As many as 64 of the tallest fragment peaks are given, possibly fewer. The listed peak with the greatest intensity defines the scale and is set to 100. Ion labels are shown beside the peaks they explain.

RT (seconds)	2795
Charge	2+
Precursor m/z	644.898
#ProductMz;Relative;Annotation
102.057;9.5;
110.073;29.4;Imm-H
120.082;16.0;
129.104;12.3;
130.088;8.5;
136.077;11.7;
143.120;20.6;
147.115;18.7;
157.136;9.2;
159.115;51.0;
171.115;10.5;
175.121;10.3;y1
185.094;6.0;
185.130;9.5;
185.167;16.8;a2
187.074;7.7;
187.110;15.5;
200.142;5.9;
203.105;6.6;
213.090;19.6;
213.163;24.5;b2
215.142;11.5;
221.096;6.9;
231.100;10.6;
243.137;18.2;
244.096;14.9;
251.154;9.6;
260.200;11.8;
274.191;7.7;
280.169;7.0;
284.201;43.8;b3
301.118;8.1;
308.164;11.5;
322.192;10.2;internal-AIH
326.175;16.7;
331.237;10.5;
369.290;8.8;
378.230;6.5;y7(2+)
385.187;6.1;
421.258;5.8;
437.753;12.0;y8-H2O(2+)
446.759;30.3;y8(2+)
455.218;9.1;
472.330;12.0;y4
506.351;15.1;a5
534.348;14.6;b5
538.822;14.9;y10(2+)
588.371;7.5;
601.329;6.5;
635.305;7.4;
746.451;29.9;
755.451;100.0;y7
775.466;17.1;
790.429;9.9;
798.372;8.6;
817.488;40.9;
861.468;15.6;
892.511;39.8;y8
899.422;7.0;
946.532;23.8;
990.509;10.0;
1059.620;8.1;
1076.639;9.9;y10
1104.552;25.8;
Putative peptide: LVAIHPADIIAR, 99%
Elemental formula: C59H101N17O15
Monoisotopic mass: 1287.7663 Da
Bonds covered: 6 of 11
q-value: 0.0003
Observed mass: 1287.781 Da
Order not shown by the fragments: L1-V2, P6-D8, I9-A11

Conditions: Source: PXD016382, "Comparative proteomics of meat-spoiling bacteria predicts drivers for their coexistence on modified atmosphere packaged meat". Recorded for this sample: material: bacterial cells; medium: meat simulation medium; time: exponential growth phase. Proteolytic enzyme: trypsin. Run on Q Exactive HF-X, fragmented with HCD.